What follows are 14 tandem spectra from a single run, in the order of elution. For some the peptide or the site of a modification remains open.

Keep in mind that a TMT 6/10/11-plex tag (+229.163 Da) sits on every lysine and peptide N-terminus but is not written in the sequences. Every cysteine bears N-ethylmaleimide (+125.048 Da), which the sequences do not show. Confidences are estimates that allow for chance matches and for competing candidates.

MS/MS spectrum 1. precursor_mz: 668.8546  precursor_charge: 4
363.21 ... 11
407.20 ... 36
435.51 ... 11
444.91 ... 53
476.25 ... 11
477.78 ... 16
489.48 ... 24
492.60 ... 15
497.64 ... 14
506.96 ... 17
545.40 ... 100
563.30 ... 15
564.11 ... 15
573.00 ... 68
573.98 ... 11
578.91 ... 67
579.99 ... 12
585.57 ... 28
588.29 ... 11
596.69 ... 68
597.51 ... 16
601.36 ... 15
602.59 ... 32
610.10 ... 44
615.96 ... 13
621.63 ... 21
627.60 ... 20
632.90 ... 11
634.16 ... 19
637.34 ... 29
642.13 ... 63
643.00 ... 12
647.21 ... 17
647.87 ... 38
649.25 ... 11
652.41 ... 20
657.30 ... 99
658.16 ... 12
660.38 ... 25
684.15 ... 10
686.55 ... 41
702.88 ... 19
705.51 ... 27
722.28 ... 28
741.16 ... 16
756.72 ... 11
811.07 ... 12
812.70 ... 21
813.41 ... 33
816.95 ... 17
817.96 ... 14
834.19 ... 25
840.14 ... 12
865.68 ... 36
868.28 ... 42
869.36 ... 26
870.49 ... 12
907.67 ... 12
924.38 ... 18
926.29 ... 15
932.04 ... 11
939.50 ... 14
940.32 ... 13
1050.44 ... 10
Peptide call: GKPVHLQIWDTAGQDDYDR
Est. probability: 0.45
Next best: nothing close
Peak labels: 489.48 -> b5²⁺ | 602.59 -> b12³⁺ | 610.10 -> b7²⁺ | 816.95 -> b10²⁺ | 868.28 -> y7 | 869.36 -> y7 M+1 | 939.50 -> y8

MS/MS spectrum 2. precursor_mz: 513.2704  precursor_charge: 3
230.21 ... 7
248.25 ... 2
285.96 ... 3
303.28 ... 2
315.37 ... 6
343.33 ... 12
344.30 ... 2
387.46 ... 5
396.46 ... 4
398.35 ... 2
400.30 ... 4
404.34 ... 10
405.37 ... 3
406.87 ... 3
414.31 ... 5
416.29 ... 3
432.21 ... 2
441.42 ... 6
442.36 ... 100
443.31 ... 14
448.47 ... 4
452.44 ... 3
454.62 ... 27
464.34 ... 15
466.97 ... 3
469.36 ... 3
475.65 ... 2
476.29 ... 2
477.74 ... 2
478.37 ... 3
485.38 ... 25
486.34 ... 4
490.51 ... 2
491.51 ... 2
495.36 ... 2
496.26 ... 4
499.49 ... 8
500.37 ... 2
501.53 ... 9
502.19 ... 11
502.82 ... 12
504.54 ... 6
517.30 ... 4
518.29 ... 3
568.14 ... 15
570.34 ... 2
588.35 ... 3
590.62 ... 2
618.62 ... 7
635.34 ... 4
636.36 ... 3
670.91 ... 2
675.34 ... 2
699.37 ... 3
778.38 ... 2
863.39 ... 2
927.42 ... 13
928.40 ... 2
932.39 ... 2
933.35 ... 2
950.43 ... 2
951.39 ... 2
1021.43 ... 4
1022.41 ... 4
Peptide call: YLECSALTQR
Est. probability: 0.90
Next best: nothing close
Mods: only the fixed ones
Chemical formula: C64[13C]4H109N16[15N]O21S
Peak labels: 303.28 -> y2 | 404.34 -> y3 | 405.37 -> y3 M+1 | 452.44 -> y7²⁺ | 478.37 -> a2 | 502.19 -> b6-H2O²⁺ | 517.30 -> y4 | 568.14 -> b7²⁺ | 588.35 -> y5 | 635.34 -> b3 | 675.34 -> y6 | 950.43 -> b5 | 1021.43 -> b6

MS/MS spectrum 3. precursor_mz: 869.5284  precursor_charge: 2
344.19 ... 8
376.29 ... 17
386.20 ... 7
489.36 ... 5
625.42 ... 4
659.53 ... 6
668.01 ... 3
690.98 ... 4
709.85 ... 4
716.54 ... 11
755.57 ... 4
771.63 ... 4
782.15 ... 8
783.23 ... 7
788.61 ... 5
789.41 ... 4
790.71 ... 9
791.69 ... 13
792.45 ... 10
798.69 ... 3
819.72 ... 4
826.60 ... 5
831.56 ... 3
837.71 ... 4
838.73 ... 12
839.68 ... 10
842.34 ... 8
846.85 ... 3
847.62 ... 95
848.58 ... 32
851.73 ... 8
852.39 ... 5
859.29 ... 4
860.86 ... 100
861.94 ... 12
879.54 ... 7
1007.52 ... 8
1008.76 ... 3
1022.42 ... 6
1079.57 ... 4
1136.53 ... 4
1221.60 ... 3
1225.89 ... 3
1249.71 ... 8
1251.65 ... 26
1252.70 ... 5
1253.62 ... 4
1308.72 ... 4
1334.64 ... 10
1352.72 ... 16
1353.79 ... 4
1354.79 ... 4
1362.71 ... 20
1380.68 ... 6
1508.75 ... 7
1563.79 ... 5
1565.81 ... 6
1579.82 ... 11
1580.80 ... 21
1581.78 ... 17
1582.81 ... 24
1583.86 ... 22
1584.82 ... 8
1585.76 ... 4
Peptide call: RTPFGAYGGLLK
Est. probability: 0.99
Next best: nothing close
Mods: only the fixed ones
Chemical formula: C76[13C]8H134N18[15N]2O19
Peak labels: 376.29 -> y1 | 386.20 -> b1 | 489.36 -> y2 | 659.53 -> y4 | 716.54 -> y5 | 831.56 -> a6 | 842.34 -> b6-NH3 | 860.86 -> parent-H2O²⁺ | 879.54 -> y6 | 1007.52 -> y8 | 1022.42 -> b7 | 1079.57 -> b8 | 1136.53 -> b9 | 1221.60 -> a10 | 1249.71 -> b10 | 1251.65 -> y10 | 1252.70 -> y10 M+1 | 1334.64 -> y11-H2O or a11 | 1352.72 -> y11 | 1353.79 -> y11 M+1 | 1362.71 -> b11

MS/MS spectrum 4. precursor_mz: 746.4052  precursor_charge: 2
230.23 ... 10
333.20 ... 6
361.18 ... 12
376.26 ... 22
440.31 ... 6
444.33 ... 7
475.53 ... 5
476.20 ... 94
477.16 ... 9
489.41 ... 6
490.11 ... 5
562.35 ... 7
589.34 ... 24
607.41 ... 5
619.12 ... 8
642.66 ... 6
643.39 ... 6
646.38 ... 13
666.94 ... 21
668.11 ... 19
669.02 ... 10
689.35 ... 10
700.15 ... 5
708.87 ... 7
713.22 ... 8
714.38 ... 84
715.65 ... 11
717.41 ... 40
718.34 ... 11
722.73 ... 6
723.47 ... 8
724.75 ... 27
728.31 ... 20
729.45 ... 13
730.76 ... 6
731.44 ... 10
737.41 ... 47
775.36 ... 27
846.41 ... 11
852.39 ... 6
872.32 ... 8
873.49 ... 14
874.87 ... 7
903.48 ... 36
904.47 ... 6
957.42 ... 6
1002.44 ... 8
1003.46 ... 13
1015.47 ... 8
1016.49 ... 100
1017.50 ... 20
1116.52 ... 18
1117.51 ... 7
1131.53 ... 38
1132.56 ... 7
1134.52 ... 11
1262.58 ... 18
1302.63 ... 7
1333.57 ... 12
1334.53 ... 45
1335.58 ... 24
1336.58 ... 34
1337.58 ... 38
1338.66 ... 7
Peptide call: MDLGECLK
Est. probability: 0.99
Next best: nothing close
Mods: only the fixed ones
Chemical formula: C59[13C]8H112N12[15N]2O19S2
Peak labels: 333.20 -> a1 | 361.18 -> b1 | 376.26 -> y1 | 476.20 -> b2 | 477.16 -> b2 M+1 | 489.41 -> y2 | 589.34 -> b3 | 646.38 -> b4 | 717.41 -> y3 | 718.34 -> y3 M+1 | 737.41 -> parent-H2O²⁺ | 775.36 -> b5 | 846.41 -> y4 | 903.48 -> y5 | 904.47 -> y5 M+1 | 1003.46 -> b6 | 1016.49 -> y6 | 1017.50 -> y6 M+1 | 1116.52 -> b7 | 1117.51 -> b7 M+1 | 1131.53 -> y7 | 1132.56 -> y7 M+1

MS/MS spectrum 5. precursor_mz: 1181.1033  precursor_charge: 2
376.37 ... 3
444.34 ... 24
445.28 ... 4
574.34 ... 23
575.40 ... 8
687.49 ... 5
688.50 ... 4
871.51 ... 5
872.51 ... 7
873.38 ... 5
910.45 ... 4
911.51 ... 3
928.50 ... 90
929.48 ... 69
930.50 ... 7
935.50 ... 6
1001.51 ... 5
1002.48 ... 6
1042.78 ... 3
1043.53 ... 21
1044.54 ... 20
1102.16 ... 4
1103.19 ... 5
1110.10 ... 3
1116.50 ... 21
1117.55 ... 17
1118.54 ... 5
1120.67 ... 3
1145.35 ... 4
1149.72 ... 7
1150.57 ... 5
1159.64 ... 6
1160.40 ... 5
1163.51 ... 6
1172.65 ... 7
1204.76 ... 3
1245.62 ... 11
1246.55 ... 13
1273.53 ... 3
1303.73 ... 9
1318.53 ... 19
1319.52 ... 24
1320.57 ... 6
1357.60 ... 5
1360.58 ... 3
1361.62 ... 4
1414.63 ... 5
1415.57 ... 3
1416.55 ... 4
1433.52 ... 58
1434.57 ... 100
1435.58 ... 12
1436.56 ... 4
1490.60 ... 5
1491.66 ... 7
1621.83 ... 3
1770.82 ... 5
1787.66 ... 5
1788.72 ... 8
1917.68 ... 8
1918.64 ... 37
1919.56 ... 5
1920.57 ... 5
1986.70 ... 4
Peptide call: VDPSLMEDSDDGPSLPTK
Est. probability: 0.99
Next best: nothing close
Mods: only the fixed ones
Chemical formula: C95[13C]8H167N21[15N]2O37S
Peak labels: 376.37 -> y1 | 444.34 -> b2 | 445.28 -> b2 M+1 | 574.34 -> y3 | 575.40 -> y3 M+1 | 687.49 -> y4 | 871.51 -> y6 | 872.51 -> b6 | 873.38 -> b6 M+1 | 910.45 -> y7-H2O | 928.50 -> y7 | 1001.51 -> b7 | 1043.53 -> y8 | 1116.50 -> b8 | 1117.55 -> b8 M+1 | 1245.62 -> y10 | 1318.53 -> b10 | 1360.58 -> y11 | 1361.62 -> y11 M+1 | 1416.55 -> b11-NH3 | 1433.52 -> b11 | 1490.60 -> b12 | 1787.66 -> b15

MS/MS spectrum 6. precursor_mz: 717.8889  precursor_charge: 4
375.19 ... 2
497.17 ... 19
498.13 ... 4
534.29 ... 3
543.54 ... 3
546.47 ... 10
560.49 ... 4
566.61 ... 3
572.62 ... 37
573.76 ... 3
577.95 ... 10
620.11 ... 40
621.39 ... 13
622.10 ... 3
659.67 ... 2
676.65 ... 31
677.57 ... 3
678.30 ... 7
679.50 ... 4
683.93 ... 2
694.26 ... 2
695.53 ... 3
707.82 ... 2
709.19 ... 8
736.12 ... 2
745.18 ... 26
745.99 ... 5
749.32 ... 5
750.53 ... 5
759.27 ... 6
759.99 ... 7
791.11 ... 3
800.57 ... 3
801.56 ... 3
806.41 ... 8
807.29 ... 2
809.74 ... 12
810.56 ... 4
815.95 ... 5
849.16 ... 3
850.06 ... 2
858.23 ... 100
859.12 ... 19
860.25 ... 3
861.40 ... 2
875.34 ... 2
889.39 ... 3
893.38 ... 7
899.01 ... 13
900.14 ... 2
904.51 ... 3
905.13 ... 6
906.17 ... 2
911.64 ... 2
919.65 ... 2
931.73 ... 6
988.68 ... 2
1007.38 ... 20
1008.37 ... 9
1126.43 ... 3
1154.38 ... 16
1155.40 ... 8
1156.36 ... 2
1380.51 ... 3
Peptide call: CGYAGSNFPEHIFPALVGRPIIR
Est. probability: 0.99
Next best: nothing close
Mods: only the fixed ones
Chemical formula: C130[13C]4H203N34[15N]O33S
Peak labels: 497.17 -> b2-H2O or y13³⁺ | 546.47 -> y10²⁺ | 572.62 -> y15³⁺ | 577.95 -> b8²⁺ | 620.11 -> y11²⁺ | 621.39 -> y16³⁺ | 676.65 -> y12²⁺ | 678.30 -> b3 | 679.50 -> b3 M+1 | 745.18 -> y13²⁺ | 749.32 -> b4 | 759.27 -> b11²⁺ | 806.41 -> b5 | 807.29 -> b5 M+1 | 809.74 -> y14²⁺ | 815.95 -> b12²⁺ | 858.23 -> y15²⁺ | 875.34 -> b6-H2O | 889.39 -> b13²⁺ | 893.38 -> b6 | 899.01 -> b22³⁺ | 931.73 -> y16²⁺ | 988.68 -> y17²⁺ | 1007.38 -> b7 | 1008.37 -> b7 M+1 | 1154.38 -> b8 | 1155.40 -> b8 M+1 | 1380.51 -> b10

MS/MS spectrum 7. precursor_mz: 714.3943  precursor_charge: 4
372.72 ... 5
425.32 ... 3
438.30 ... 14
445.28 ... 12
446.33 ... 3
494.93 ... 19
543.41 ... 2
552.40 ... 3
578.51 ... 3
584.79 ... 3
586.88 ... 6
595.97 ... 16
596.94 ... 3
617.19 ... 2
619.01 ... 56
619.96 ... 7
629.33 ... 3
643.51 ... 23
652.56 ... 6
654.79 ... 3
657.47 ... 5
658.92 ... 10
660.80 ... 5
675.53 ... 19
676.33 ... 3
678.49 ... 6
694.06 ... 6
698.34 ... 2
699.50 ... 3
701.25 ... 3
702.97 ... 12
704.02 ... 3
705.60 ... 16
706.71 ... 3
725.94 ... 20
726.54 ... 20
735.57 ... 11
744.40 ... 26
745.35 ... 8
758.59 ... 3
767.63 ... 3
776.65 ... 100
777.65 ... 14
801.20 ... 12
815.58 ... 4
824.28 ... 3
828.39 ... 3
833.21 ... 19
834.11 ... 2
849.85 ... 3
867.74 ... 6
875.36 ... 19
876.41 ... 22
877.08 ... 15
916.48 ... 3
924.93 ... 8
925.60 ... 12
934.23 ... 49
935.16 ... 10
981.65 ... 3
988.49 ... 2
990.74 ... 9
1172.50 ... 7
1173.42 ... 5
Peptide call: GSAPSDMLDSLTTIPELKDHLR
Est. probability: 0.99
Next best: nothing close
Mods: only the fixed ones
Chemical formula: C118[13C]8H210N30[15N]2O40S
Peak labels: 425.32 -> y3 | 438.30 -> b7²⁺ | 445.28 -> b3 | 446.33 -> b3 M+1 | 494.93 -> b8²⁺ | 595.97 -> b10²⁺ | 619.01 -> y8²⁺ | 629.33 -> b5 | 643.51 -> b11-H2O²⁺ | 652.56 -> b11²⁺ | 675.53 -> y9²⁺ | 702.97 -> b12²⁺ | 725.94 -> y10²⁺ | 744.40 -> b6 | 745.35 -> b6 M+1 | 776.65 -> y11²⁺ | 801.20 -> b14-H2O²⁺ | 833.21 -> y12²⁺ | 875.36 -> b7 | 876.41 -> y13²⁺ | 934.23 -> y14²⁺ | 988.49 -> b8 | 990.74 -> y15²⁺

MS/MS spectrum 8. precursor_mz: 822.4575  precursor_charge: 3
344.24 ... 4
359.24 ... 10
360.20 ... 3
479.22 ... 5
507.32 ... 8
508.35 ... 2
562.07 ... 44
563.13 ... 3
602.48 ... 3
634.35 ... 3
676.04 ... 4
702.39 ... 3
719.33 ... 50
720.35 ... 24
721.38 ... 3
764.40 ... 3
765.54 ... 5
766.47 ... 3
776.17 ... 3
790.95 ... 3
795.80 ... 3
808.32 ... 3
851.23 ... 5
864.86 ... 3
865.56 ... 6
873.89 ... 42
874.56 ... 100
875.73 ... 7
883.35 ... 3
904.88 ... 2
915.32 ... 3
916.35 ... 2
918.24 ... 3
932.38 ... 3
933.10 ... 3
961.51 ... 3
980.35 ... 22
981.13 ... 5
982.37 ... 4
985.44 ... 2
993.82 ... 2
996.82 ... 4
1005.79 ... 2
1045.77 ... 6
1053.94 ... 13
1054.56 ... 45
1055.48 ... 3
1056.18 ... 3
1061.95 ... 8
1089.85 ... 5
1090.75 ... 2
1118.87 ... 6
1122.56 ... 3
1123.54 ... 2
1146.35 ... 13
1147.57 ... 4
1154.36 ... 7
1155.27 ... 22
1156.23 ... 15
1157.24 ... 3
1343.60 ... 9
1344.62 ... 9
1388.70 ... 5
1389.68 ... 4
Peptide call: NYPDPVSIIDKYGADALR
Est. probability: 0.99
Next best: nothing close
Mods: only the fixed ones
Chemical formula: C106[13C]8H179N25[15N]2O33
Peak labels: 344.24 -> b1 | 359.24 -> y3 | 360.20 -> y3 M+1 | 479.22 -> a2 | 507.32 -> b2 | 508.35 -> b2 M+1 | 562.07 -> y8²⁺ | 676.04 -> y10²⁺ | 719.33 -> b4 | 720.35 -> b4 M+1 | 776.17 -> y12²⁺ | 851.23 -> b11²⁺ | 873.89 -> y14²⁺ | 980.35 -> y16²⁺ | 985.44 -> b7-NH3 | 1054.56 -> b15²⁺ | 1061.95 -> y17²⁺ | 1122.56 -> y8 | 1146.35 -> b17²⁺ | 1343.60 -> b10 | 1344.62 -> b10 M+1

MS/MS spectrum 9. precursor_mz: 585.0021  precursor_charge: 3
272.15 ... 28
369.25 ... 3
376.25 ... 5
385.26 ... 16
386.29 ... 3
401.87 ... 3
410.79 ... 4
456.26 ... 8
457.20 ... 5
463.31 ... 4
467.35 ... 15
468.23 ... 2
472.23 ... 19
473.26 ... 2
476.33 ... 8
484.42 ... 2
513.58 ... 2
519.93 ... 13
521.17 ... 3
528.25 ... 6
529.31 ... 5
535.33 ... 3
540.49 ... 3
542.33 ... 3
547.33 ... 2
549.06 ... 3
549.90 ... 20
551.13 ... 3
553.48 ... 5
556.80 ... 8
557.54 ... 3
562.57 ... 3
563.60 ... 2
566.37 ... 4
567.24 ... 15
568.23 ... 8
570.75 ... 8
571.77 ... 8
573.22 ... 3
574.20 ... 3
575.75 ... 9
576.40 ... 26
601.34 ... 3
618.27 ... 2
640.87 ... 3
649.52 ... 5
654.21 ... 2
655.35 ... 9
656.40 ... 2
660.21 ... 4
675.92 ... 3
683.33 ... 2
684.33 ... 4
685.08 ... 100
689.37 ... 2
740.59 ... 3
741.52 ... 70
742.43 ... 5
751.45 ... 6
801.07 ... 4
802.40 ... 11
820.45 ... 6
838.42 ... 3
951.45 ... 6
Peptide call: VTSYASLFAQALPR
Est. probability: 0.99
Next best: nothing close
Mods: only the fixed ones
Chemical formula: C78[13C]4H130N19[15N]O22
Peak labels: 272.15 -> y2 | 385.26 -> y3 | 386.29 -> y3 M+1 | 456.26 -> y4 | 467.35 -> b7-H2O²⁺ | 549.90 -> b8²⁺ | 567.24 -> y5-NH3 | 576.40 -> b9-H2O²⁺ | 655.35 -> y6 | 656.40 -> y6 M+1 | 685.08 -> b11²⁺ | 741.52 -> b12²⁺ | 751.45 -> b5 | 802.40 -> y7 | 820.45 -> b6-H2O | 838.42 -> b6 | 951.45 -> b7

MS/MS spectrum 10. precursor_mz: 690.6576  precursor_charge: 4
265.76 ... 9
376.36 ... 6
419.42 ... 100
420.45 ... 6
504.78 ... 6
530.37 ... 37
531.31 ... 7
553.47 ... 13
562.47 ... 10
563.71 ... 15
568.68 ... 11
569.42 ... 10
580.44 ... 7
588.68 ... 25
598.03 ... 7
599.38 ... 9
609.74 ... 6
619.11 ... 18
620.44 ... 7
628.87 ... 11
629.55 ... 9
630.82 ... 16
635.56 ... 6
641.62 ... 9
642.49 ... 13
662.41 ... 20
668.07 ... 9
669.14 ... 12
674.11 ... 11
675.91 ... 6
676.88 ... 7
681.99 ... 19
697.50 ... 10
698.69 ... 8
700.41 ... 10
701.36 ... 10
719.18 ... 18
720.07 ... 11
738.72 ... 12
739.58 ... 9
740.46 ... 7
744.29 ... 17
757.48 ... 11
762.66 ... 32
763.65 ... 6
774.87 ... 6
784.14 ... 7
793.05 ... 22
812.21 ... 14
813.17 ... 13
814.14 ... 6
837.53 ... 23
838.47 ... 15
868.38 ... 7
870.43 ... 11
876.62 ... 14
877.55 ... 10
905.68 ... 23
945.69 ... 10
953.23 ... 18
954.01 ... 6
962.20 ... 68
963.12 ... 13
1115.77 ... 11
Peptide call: QILLGPNTGLSGGM[+15.9949]PGALPPLPGK
Est. probability: 0.90
Next best: nothing close
Mods: oxidation on M14
Chemical formula: C119[13C]8H213N29[15N]2O34S
Peak labels: 265.76 -> y3²⁺ | 376.36 -> y1 | 419.42 -> y6²⁺ | 530.37 -> y3 | 531.31 -> y3 M+1 | 697.50 -> b4 | 719.18 -> y13²⁺ | 762.66 -> y14²⁺ | 784.14 -> b14-H2O²⁺ | 793.05 -> b14²⁺ | 837.53 -> y6 | 838.47 -> y6 M+1 | 870.43 -> b16²⁺ | 905.68 -> b17²⁺ | 953.23 -> b18-H2O²⁺ | 962.20 -> b18²⁺ | 1115.77 -> b21²⁺

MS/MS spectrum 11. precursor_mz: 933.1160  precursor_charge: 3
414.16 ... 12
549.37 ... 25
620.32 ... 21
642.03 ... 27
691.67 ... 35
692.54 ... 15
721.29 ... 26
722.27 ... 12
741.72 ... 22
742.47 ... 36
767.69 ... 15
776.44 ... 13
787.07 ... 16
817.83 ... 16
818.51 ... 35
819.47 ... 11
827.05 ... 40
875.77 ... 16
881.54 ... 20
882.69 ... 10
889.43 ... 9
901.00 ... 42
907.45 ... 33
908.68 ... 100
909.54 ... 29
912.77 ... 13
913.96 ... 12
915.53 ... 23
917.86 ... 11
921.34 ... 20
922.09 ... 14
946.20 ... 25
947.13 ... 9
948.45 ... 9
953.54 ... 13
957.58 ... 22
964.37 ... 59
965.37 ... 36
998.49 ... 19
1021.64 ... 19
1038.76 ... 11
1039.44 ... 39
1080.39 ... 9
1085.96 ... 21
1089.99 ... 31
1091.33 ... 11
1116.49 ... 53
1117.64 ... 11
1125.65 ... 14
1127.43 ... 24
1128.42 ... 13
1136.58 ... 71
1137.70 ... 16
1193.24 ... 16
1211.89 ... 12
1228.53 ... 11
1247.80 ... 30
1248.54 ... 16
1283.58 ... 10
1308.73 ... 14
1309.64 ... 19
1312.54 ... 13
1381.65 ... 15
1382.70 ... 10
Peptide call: LVSSPCCIVTSTYGWTANMER
Est. probability: 0.90
Next best: nothing close
Mods: only the fixed ones
Chemical formula: C119[13C]4H190N29[15N]O38S3
Peak labels: 549.37 -> y4 | 620.32 -> y5 | 721.29 -> y6 | 722.27 -> y6 M+1 | 776.44 -> b11-H2O²⁺ | 827.05 -> b12-H2O²⁺ | 889.43 -> y7-H2O | 907.45 -> y7 | 908.68 -> b13-H2O²⁺ | 946.20 -> b14²⁺ | 964.37 -> y8 | 965.37 -> y8 M+1 | 1039.44 -> b15²⁺ | 1089.99 -> b16²⁺ | 1091.33 -> y17²⁺ | 1127.43 -> y9 | 1128.42 -> y9 M+1 | 1228.53 -> y10 | 1247.80 -> b19²⁺ | 1381.65 -> b9 | 1382.70 -> b9 M+1

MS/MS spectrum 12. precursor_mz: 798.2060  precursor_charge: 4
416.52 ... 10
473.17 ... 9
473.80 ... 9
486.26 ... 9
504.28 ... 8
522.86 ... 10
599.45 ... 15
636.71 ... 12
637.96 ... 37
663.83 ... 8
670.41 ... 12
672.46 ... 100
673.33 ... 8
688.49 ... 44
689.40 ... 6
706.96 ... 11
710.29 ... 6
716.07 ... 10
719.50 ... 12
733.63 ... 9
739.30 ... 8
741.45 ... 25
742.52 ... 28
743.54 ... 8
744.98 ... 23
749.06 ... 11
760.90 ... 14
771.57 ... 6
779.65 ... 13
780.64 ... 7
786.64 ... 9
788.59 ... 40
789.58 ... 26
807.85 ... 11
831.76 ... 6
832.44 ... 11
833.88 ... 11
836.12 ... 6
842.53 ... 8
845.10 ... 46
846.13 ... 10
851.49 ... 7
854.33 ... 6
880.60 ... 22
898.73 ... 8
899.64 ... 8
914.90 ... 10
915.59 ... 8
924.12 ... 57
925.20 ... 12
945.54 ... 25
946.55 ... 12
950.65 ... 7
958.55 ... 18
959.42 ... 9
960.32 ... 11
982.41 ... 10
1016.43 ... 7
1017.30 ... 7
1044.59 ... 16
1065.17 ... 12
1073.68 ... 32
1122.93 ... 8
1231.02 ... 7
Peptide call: FGGIDILVNNASAISLTNTLDTPTKR
Est. probability: 0.99
Next best: nothing close
Mods: only the fixed ones
Chemical formula: C135[13C]8H239N35[15N]2O44
Peak labels: 637.96 -> y9²⁺ | 688.49 -> y10²⁺ | 716.07 -> b12²⁺ or y18³⁺ | 719.50 -> b5 | 742.52 -> b13-H2O²⁺ | 744.98 -> y11²⁺ | 788.59 -> y12²⁺ | 807.85 -> b14²⁺ | 832.44 -> b6 | 836.12 -> y13-H2O²⁺ | 842.53 -> b15-H2O²⁺ | 845.10 -> y13²⁺ | 851.49 -> b15²⁺ | 880.60 -> y14²⁺ | 924.12 -> y15²⁺ | 945.54 -> b7 | 958.55 -> b17²⁺ | 1044.59 -> b8 | 1073.68 -> y18²⁺

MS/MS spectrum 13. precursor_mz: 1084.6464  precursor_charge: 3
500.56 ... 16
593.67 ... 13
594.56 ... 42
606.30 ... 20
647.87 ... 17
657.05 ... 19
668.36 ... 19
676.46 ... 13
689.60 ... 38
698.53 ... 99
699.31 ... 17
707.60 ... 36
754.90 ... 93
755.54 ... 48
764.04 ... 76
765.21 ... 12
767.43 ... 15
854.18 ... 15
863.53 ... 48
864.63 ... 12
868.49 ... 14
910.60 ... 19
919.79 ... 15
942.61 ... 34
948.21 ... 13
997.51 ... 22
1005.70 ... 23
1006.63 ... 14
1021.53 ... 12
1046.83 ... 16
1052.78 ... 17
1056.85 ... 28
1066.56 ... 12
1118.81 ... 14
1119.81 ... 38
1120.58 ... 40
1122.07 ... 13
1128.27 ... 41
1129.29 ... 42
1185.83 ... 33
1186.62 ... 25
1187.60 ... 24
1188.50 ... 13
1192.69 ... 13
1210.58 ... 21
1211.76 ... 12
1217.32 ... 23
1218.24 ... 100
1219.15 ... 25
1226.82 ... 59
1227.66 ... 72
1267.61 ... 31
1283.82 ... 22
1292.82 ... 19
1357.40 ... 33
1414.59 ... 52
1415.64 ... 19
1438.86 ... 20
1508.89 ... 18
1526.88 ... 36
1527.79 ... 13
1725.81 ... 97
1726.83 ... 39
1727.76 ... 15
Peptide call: LKLGEIVTTIPTIGFNVETVEYK
Est. probability: 0.99
Next best: nothing close
Mods: only the fixed ones
Chemical formula: C143[13C]12H254N29[15N]3O42
Peak labels: 500.56 -> b5²⁺ | 606.30 -> b7²⁺ or y8²⁺ | 657.05 -> b8²⁺ | 668.36 -> y3 | 707.60 -> b9²⁺ | 764.04 -> b10²⁺ or y11²⁺ | 767.43 -> y4 | 863.53 -> y13²⁺ | 868.49 -> y5 | 910.60 -> b13-H2O²⁺ | 919.79 -> b13²⁺ or y14²⁺ | 948.21 -> b14²⁺ | 997.51 -> y6 | 1021.53 -> b15²⁺ or y16²⁺ | 1128.27 -> b17²⁺ | 1192.69 -> b18²⁺ | 1210.58 -> y8 | 1283.82 -> b20-H2O²⁺ | 1292.82 -> b20²⁺ | 1357.40 -> b21²⁺ or y9 | 1414.59 -> y10 | 1415.64 -> y10 M+1 | 1438.86 -> b22²⁺ | 1508.89 -> b10-H2O | 1526.88 -> b10 | 1725.81 -> y13 | 1726.83 -> y13 M+1

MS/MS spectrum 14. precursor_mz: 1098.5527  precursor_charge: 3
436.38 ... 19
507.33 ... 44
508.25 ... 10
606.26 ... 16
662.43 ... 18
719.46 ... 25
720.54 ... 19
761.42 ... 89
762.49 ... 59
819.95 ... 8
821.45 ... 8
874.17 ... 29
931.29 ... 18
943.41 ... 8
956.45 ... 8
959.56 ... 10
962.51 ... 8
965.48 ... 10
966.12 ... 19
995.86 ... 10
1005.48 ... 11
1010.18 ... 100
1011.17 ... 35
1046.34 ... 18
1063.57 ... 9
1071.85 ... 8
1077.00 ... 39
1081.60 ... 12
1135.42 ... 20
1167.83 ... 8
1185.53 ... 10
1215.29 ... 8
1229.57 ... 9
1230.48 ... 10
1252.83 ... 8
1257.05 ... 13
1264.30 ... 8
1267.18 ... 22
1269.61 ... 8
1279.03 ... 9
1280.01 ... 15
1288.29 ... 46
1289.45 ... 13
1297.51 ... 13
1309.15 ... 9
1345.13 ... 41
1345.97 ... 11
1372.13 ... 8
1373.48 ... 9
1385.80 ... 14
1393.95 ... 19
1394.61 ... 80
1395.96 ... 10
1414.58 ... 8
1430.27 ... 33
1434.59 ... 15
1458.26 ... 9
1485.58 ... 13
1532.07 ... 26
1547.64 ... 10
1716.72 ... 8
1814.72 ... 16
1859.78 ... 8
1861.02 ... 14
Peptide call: ITAFVPNDGCLNFIEENDEVLVAGFGR
Est. probability: 0.90
Next best: nothing close
Mods: only the fixed ones
Chemical formula: C145[13C]4H226N35[15N]O46S
Peak labels: 436.38 -> y4 | 507.33 -> y5 | 508.25 -> y5 M+1 | 606.26 -> y6 | 662.43 -> b4 | 719.46 -> y7 | 761.42 -> b5 | 874.17 -> b13²⁺ | 1229.57 -> b19-H2O²⁺ | 1267.18 -> y22²⁺ | 1288.29 -> b20²⁺ | 1345.13 -> b21²⁺ | 1394.61 -> b22²⁺ | 1434.59 -> y13 | 1458.26 -> b24²⁺ | 1532.07 -> b25²⁺ | 1547.64 -> y14 | 1859.78 -> b14

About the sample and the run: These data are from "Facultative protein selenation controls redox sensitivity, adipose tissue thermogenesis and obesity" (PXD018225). Organism: Mus musculus. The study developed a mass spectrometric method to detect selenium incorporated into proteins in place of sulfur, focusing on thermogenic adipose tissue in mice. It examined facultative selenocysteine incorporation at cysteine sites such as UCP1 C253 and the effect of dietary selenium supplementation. enzyme=trypsin. Recorded with CID fragmentation (instrument: LTQ Orbitrap Velos). Fragments were measured at unit resolution, so match them within 0.5 m/z.